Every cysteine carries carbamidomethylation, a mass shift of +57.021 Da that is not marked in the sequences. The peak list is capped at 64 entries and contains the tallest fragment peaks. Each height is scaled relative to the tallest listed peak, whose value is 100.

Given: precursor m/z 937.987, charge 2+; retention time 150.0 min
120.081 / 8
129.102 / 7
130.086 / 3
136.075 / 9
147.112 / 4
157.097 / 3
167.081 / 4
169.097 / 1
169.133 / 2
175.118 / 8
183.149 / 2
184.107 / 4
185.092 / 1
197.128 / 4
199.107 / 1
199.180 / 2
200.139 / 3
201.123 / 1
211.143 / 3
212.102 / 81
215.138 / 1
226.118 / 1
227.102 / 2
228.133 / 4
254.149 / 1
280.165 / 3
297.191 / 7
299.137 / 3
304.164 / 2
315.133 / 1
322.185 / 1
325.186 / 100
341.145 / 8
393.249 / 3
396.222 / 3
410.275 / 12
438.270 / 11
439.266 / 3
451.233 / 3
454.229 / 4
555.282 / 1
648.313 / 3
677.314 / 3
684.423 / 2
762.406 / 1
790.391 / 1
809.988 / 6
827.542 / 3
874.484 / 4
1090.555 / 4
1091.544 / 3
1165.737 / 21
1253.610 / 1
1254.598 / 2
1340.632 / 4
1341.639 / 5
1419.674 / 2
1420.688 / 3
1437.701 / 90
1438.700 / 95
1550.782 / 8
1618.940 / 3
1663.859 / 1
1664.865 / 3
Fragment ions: y1 175.118, y2 322.185, y4 648.313, y6 874.484, y8 1090.555, y9 1253.610, y11 1437.701, y12 1550.782, y13 1663.859, b2 212.102, b3 325.186, b4 438.270, a2 184.107, a3 297.191, a4 410.275, int(PS-CO) 157.097, int(PS-H2O) 167.081, int(IP-CO) 183.149, int(PS) 185.092, int(NI-CO) 200.139, int(IP) 211.143, int(NI) 228.133, int(PSYSEL) 677.314, immonium F 120.081, immonium Y 136.075, y11 13C 1438.700
Call: PNIIPSYSELIYYFR (confident)
Modifications: none
Formula: C91H131N19O24
Calculated monoisotopic mass: 1873.9614 Da
Matched intensity: 79%
From protein: Xaa-Arg dipeptidase (PM20D2, Q8IYS1)
Position in protein: 262-276
Organism: Homo sapiens
Precursor neutral mass: 1873.959 Da

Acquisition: Organism of origin: Homo sapiens. The sample: run type: fraction series; strain: HEK293; material: cells; dose: 1 mg peptide; fraction: 04. Digestion was done with trypsin. Fragmentation used: HCD.